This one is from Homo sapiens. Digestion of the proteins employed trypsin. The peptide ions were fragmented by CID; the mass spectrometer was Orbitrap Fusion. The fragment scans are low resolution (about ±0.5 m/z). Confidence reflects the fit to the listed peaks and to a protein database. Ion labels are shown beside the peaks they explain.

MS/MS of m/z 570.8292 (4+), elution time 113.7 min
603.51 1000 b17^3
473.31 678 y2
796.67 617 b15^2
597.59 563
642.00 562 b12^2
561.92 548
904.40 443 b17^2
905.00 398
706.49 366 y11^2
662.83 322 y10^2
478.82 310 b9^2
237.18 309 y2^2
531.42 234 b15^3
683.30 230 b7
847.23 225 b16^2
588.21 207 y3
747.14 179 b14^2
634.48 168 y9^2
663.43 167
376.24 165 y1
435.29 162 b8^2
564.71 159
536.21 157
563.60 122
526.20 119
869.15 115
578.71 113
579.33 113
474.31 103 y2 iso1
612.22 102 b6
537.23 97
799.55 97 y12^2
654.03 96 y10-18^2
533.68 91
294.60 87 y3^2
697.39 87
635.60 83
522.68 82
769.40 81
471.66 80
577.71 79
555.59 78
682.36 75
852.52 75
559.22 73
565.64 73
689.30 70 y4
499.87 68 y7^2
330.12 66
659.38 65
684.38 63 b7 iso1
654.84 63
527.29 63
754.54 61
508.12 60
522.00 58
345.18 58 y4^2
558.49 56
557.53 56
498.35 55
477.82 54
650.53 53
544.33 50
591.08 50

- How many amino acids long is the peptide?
  The peptide is 19 residues long.

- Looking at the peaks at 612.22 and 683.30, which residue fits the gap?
  Taking the difference yields 71.08, in agreement with alanine (A), residue mass 71.04.

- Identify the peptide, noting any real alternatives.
  RGDVLAAWSGIRPLVTDPK(tmt), 99%

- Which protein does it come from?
  Glycerol-3-phosphate dehydrogenase, mitochondrial (GPD2, P43304), residues 391 to 409.

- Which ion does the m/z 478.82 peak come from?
  m/z 478.82 corresponds to b9^2, i.e. the first 9 residues (RGDVLAAWS), charge 2+.

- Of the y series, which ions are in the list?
  y1, y2, y3, y4, y7, y9, y10, y11 and y12.